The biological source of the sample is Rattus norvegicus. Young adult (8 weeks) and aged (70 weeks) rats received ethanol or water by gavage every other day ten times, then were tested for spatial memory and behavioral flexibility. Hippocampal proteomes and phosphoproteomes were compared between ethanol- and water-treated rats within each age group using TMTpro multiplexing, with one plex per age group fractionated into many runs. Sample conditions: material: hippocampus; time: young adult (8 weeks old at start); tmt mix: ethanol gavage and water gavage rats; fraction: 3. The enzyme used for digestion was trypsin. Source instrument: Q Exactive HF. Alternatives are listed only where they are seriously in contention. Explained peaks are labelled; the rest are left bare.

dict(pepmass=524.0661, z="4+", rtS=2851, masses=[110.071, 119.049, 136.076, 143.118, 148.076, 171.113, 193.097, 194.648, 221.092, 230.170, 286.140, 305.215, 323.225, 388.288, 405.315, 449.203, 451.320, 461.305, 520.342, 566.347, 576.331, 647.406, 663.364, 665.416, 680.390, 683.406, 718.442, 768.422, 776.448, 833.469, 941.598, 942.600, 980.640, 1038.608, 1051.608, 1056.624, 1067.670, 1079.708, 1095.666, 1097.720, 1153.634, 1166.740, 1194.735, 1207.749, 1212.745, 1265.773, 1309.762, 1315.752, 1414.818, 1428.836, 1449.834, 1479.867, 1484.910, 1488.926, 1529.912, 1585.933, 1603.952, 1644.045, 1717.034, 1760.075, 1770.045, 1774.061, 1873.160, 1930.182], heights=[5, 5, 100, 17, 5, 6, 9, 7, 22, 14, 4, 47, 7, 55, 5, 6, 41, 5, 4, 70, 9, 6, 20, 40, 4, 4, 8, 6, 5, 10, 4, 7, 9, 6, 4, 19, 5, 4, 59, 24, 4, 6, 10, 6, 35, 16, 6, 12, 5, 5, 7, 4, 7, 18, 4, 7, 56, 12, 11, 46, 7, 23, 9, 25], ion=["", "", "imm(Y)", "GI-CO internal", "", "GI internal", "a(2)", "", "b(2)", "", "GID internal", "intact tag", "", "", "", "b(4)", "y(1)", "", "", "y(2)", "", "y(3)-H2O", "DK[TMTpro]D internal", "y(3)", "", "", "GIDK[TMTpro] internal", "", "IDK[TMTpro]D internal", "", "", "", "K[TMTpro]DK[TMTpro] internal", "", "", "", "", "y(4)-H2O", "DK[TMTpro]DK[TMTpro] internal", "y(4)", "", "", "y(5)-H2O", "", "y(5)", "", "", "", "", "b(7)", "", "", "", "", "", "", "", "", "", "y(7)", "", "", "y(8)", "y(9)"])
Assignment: YGIDK[TMTpro]DK[TMTpro]VDK[TMTpro] (confidence 0.99)
PTMs: a TMTpro tag on K5, a TMTpro tag on K7 and a TMTpro tag on K10
Chemical formula: C76[13C]21H160N16[15N]6O27
Theoretical neutral mass: 2092.2350 Da
Mass error: +0.1 ppm
Explained intensity: 61%
Bonds covered: 9 of 9